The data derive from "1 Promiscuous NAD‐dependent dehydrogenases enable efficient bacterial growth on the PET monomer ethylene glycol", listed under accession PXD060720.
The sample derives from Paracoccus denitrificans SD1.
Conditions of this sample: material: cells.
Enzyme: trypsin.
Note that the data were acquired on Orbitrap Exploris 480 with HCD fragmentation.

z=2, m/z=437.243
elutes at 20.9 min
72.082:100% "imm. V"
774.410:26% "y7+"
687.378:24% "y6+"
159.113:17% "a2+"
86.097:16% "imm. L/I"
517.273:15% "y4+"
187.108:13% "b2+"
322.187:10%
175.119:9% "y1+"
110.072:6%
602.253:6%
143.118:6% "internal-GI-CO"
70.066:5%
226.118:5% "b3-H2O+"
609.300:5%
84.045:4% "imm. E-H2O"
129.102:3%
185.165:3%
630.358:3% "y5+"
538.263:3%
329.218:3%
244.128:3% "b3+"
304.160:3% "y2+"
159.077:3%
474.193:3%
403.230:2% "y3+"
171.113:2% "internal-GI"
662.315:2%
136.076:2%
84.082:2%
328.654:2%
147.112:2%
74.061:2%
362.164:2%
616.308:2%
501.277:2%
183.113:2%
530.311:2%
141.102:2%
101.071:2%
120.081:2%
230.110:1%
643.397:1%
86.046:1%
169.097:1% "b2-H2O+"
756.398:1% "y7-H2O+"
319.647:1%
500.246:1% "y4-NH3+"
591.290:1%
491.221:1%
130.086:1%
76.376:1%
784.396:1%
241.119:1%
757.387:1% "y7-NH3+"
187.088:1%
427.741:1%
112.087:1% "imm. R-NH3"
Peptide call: VSGINVER
Reliability: firm
Calculated monoisotopic mass: 872.4716 Da | Intensity explained: 74% | Bonds covered: 7 of 7 | Source protein: Monosaccharide ABC transporter membrane protein, CUT2 family (Pden_1682, A1B2N5) | Species: Paracoccus denitrificans | Order taken from the database: none